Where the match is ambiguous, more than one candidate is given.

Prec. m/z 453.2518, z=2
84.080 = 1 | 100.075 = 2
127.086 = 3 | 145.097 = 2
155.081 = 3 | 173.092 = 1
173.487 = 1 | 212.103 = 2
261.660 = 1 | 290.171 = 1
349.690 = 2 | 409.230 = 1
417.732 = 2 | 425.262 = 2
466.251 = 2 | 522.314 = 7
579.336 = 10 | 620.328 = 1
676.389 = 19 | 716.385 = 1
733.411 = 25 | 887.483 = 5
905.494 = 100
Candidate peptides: {"ATGPGPHRL": 0.99}
Mods: none
Calculated mass: 904.4879 Da
Mass error: +1.3 ppm
Cleavages seen: 6 of 8
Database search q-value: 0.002
From protein: Angiomotin (AMOT, Q4VCS5)
Protein positions: 1032-1040
Species: Homo sapiens
Precursor neutral mass: 904.489 Da
What each peak is: 145.097 [a2], 155.081 [b2-H2O], 173.092 [b2], 212.103 [b3-H2O], 261.660 [y4²⁺], 290.171 [y5²⁺], 417.732 [y8²⁺], 425.262 [y3], 522.314 [y4], 579.336 [y5], 676.389 [y6], 716.385 [y7-NH3], 733.411 [y7], 905.494 [p]

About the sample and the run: Organism: Homo sapiens. The sample: run type: fraction series; strain: SK-N-MC expressing HLA-A*02:01; material: cells; health: Ewing sarcoma; treatment: untreated; extract: HLA class I peptides (bb7.2 immunoprecipitation); fraction: 10. Sample preparation did not include digestion with a protease. The measurements were made on Orbitrap Fusion.